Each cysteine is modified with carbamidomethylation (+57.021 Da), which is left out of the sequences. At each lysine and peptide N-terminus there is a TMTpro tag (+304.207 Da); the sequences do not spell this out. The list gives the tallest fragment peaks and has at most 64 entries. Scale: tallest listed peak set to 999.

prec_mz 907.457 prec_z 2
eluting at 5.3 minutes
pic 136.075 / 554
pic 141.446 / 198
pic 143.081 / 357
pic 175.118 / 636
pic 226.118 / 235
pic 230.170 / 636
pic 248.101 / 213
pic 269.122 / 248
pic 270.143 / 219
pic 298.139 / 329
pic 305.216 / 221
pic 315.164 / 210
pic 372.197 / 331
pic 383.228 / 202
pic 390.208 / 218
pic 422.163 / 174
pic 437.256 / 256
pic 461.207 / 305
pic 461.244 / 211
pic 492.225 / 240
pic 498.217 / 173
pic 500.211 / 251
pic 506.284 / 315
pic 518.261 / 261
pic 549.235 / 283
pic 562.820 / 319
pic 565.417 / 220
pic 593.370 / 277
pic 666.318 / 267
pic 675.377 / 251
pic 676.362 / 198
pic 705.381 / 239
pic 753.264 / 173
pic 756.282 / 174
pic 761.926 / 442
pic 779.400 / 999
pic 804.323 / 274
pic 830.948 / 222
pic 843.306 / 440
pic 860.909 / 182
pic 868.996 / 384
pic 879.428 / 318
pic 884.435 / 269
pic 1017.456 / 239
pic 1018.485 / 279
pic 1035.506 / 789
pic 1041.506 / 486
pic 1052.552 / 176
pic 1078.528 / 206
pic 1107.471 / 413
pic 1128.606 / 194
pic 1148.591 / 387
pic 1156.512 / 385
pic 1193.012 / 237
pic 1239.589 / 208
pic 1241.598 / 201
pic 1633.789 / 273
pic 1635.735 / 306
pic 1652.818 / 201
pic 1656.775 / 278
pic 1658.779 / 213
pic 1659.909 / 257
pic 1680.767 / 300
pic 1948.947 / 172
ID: CNSIPAEYISAER
Match confidence: 0.90
Mods: only the fixed ones
Chemical formula: C71[13C]7H125N19[15N]2O26S
Calculated mass: 1812.9001 Da
Intensity explained: 26%
Bond coverage: 4 of 12
Source protein: Plexin-A3 (PLXNA3, P51805)
Location: 881-893
Organism: Homo sapiens
Stretches of unproven order: C1-S3, P5-Y8, I9-E12
Assignments: {"136.075": "imm. Y", "175.118": "y1+", "298.139": "internal PAE", "315.164": "internal NSI", "518.261": "y9++", "666.318": "b3+", "779.400": "b4+", "1018.485": "y9-NH3+", "1035.506": "y9+", "1148.591": "y10+", "1239.589": "b8+"}

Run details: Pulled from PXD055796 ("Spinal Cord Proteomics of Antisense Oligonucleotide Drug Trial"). Material from Homo sapiens was analysed. Experimental condition: run type: fraction series; material: spinal cord tissue; extract: high-pH reversed-phase peptide fraction; fraction: 58. Proteins were cut into peptides with trypsin. The instrument in this experiment was Orbitrap Astral; ions were fragmented by HCD.